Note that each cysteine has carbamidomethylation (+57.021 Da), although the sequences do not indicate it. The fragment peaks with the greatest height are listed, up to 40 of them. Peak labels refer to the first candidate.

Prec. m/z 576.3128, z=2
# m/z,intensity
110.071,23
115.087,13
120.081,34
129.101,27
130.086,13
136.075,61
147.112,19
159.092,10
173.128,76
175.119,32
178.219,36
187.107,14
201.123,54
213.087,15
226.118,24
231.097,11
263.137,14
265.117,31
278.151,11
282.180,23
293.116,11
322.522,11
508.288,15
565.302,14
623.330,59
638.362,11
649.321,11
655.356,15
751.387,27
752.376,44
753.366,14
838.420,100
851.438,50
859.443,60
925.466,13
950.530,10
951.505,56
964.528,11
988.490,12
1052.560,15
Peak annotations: 175.119 is y1 +R, 565.302 is y4 +NYL, 751.387 is y5 +W, 838.420 is y6 +S, 951.505 is y7 +I, 201.123 is b2 +SL, 173.128 is a2, 136.075 is immonium Y, 159.092 is immonium W
Leading candidate: SLISWNYLR
Match probability: 99%
Modifications: none
Formula: C54H82N14O14
Error: -2.1 ppm
Bond coverage: 5 of 8
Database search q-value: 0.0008
Protein: Microtubule-actin cross-linking factor 1, isoforms 1/2/3/4/5 (MACF1, Q9UPN3)
Protein positions: 956-964
Observed mass: 1150.611 Da
Order not fixed by the main ion series: S1-L2, N6-L8
Apparently also in the isolation window: VSIVEPGFFR/2 at m/z 575.82, with 187.107 is b2, 623.330 is y5, 752.376 is y6, 851.438 is y7, 964.528 is y8

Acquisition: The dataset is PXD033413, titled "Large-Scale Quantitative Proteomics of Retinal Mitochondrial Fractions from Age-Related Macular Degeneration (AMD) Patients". Taxonomy: Homo sapiens. The sample: material: retinal pigment epithelium, organelle-enriched fraction; clinical group: no AMD (Minnesota Grading System stage 1). Digest: trypsin. Tandem mass spectra were obtained on Orbitrap Fusion Lumos.